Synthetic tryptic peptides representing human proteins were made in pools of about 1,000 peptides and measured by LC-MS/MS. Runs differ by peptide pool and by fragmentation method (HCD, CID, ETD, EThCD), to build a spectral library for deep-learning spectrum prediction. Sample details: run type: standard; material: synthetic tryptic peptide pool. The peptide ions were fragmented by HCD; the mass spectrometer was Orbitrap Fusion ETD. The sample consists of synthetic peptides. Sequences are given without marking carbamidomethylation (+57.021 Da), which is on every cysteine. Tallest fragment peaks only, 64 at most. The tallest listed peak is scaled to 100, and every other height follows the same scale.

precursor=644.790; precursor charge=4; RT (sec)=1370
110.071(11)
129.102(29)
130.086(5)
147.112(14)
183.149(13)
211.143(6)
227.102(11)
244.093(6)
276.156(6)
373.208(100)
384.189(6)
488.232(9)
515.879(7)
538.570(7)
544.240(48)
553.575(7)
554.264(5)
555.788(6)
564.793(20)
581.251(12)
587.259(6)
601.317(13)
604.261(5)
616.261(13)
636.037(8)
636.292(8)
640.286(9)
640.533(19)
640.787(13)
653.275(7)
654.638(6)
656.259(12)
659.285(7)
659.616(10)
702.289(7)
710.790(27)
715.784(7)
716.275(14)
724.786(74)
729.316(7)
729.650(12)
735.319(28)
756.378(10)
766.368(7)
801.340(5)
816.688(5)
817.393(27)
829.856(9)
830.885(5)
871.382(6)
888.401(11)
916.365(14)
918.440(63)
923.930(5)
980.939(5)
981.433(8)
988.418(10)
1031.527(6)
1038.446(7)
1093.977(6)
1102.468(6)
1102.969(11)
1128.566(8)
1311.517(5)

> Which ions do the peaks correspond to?
147.11 y1 +K, 276.16 y2 +E, 373.21 y3 +P, 488.23 y4 +D, 601.32 y5 +L, 817.39 y7 +SE, 918.44 y8 +T, 1031.53 y9 +L, 1128.57 y10 +P, 564.79 y10++, 766.37 y13++ +HEH, 830.89 y14++ +E, 554.26 y14+++, 888.40 y15++ +D, 980.94 y18++ +GGA, 1038.45 y19++ +D, 1102.97 y20++ +E, 816.69 y22+++ +NE, 616.26 b5, 801.34 b8 +GGA, 916.37 b9 +D, 1311.52 b12 +EHE, 656.26 b12++, 724.79 b13++ +H, 515.88 b14+++ +P, 829.86 b15++ +L, 553.58 b15+++, 587.26 b16+++ +T, 988.42 b18++ +SE, 659.29 b18+++, 1102.47 b20++ +LD, 735.32 b20+++, 129.10 y1-H2O, 130.09 y1-NH3, 555.79 y10-H2O++, 715.78 b13-H2O++, 716.28 b13-NH3++, 871.38 b16-H2O++, 1093.98 b20-NH3++, 640.29 prec-H2O++++, 640.53 prec-NH3++++, 183.15 internal PL-CO, 211.14 internal PL, 227.10 internal PE, 244.09 internal NE, 110.07 imm. H, 640.79 prec-NH3++++ 13C, 659.62 b18+++ 13C, 981.43 y18++ 13C

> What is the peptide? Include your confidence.
KNEEDGGADEHEHPLTSELDPEK
Match probability: 0.99